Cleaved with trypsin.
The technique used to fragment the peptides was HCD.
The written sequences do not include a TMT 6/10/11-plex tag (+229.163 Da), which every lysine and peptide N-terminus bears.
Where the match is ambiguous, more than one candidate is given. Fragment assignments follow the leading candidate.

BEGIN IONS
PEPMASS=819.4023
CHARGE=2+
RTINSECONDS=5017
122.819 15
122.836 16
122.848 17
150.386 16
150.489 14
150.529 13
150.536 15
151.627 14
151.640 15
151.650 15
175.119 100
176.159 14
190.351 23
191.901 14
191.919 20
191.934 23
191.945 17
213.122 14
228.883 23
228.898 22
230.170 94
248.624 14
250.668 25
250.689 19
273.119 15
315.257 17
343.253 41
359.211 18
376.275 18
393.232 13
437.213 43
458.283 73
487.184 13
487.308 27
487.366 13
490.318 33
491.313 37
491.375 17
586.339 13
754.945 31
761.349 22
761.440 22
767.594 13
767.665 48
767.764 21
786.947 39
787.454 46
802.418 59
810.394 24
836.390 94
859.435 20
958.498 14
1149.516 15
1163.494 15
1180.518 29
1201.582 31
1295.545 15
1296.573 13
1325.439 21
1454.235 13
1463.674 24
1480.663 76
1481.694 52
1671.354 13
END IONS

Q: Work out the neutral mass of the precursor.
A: Neutral mass: 1636.790 Da; formula: (m/z − 1.00728) × 2.

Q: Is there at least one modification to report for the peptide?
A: Modifications to report: none.

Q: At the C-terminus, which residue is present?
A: Arginine [R].

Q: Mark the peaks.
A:
175.119 y1 +R
437.213 y3 +FD
836.390 y7
1180.518 y10 +QTD
1295.545 y11 +D
343.253 b1 +L
458.283 b2 +D
586.339 b3 +Q
802.418 b5 +TD
859.435 b6 +G
958.498 b7 +V
1201.582 b9 +QD
1463.674 b11 +FD
273.119 y2-NH3
761.349 y6-H2O
1163.494 y10-NH3
315.257 a1
810.394 precursor-H2O(2+)
230.170 cleaved tag

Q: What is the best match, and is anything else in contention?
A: LDQTDGVQDFDR
Certainty: 99%

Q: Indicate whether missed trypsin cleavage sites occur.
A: Count: 0.